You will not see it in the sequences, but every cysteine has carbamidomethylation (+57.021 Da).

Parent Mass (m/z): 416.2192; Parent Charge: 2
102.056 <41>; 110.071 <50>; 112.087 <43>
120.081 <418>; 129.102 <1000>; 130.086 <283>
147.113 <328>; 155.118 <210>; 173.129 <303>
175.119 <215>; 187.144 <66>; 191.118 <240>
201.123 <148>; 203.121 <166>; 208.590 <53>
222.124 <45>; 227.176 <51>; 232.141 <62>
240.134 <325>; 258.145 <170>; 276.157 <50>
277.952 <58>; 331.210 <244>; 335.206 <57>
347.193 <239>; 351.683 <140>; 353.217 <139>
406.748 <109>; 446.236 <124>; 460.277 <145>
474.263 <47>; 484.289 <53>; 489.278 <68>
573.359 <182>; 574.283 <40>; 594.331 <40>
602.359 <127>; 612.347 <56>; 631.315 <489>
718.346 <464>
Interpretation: LSGQDVGR
Assignment confidence: firm
Not ruled out: n/a
Modifications: none; Formula: C33H58N12O13; Theoretical neutral mass: 830.4246 Da; Precursor error: -0.9 ppm; Intensity explained: 36%; Backbone bonds with an ion: 7 of 7; Measured neutral mass: 830.424 Da
Fragment assignments:
  112.087 R-NH3 immonium
  173.129 a2+
  175.119 y1+
  201.123 b2+
  232.141 y2+
  240.134 b3-H2O+
  258.145 b3+
  331.210 y3+
  446.236 y4+
  631.315 y6+
  718.346 y7+

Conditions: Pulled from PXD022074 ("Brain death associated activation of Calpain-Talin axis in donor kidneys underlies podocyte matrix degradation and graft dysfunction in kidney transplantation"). The biological material was derived from Homo sapiens. Peptides were produced with trypsin as the protease. Run on Q Exactive HF.